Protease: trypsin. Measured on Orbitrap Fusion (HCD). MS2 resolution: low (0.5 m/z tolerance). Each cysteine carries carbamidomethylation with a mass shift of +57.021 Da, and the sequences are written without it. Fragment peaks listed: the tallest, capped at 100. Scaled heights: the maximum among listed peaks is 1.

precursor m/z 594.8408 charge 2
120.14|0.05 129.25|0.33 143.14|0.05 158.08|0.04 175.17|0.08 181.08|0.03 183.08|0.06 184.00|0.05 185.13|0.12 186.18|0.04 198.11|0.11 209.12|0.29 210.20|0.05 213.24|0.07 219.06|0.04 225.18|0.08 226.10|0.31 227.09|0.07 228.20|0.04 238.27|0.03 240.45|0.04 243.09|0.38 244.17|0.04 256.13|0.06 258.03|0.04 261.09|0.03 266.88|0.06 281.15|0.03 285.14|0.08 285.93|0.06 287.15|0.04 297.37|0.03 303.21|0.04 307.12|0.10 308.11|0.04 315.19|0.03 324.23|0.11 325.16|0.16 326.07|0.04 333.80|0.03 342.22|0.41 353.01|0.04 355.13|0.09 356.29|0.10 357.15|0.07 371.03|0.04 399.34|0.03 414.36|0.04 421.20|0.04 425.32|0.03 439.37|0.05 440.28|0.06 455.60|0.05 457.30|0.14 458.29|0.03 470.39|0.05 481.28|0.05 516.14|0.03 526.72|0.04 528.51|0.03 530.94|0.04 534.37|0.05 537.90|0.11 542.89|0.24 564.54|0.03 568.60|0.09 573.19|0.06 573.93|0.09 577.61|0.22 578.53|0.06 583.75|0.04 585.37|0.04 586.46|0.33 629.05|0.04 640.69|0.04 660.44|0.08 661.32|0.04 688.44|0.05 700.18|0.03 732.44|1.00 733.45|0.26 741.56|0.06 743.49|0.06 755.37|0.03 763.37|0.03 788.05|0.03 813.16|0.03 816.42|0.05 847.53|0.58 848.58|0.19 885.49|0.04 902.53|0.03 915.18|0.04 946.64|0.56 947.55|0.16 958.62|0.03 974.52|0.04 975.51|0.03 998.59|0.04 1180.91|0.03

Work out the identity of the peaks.
mz,ion
175.17,y1
421.20,y3
534.37,y4
732.44,y6
847.53,y7
946.64,y8
537.90,y9^2+
243.09,b2
342.22,b3
457.30,b4
158.08,y1-NH3
225.18,b2-H2O
226.10,b2-NH3
324.23,b3-H2O
325.16,b3-NH3
440.28,b4-NH3
120.14,F immonium
458.29,b4 M+1
733.45,y6 M+1
848.58,y7 M+1
947.55,y8 M+1

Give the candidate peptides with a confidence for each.
#1 NKVDPTLVFR, firm

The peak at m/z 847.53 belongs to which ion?
Ion: y7. m/z: 847.53. Corresponds to the last 7 residues (DPTLVFR), charge 1+.

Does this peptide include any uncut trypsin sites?
1 missed: after K2.